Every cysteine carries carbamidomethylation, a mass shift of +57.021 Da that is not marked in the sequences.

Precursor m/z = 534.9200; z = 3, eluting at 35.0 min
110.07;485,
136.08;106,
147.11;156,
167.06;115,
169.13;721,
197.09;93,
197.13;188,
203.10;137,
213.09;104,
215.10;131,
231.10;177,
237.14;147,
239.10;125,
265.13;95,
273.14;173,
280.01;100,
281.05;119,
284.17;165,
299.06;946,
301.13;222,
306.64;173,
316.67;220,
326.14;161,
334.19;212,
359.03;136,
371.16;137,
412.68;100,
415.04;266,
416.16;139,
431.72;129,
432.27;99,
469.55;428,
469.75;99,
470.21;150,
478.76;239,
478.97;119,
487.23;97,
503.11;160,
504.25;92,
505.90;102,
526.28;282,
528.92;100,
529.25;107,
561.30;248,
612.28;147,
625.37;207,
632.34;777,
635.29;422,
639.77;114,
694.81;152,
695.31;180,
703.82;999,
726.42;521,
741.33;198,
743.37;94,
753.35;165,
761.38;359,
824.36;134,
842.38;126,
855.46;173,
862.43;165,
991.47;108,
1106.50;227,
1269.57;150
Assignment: PVHYDETEAEREK (high)
Modified residues: none | Backbone bonds with an ion: 10 of 12 | Protein: Neuroguidin (NGDN, Q8NEJ9) | Position in protein: 178-190 | Taxon: Homo sapiens | Measured neutral mass: 1601.738 Da | Residues whose order the peaks leave open: E10-E12
Annotation: 110.07 = imm(H) | 136.08 = imm(Y) | 147.11 = y(1) | 169.13 = a(2) | 197.13 = b(2) | 203.10 = internal ET-CO | 213.09 = internal ET-H2O | 231.10 = internal ET | 237.14 = internal VH | 273.14 = internal HY-CO | 301.13 = internal HY | 306.64 = b(5)^2 | 316.67 = y(5)^2 | 334.19 = b(3) | 371.16 = b(6)^2 | 412.68 = b(7)-H2O^2 | 416.16 = internal HYD | 431.72 = y(7)^2 | 469.55 = y(11)^3 | 487.23 = y(8)-H2O^2 | 528.92 = prec-H2O^3 | 529.25 = prec-NH3^3 | 561.30 = y(4) | 612.28 = b(5) | 632.34 = y(5) | 635.29 = y(10)^2 | 694.81 = y(11)-H2O^2 | 695.31 = y(11)-NH3^2 | 703.82 = y(11)^2 | 741.33 = b(6) | 743.37 = y(6)-H2O | 753.35 = y(12)^2 | 761.38 = y(6) | 824.36 = b(7)-H2O | 842.38 = b(7) | 862.43 = y(7) | 991.47 = y(8) | 1106.50 = y(9) | 1269.57 = y(10)

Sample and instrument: This sample is of Homo sapiens origin. How were the ions fragmented? By HCD.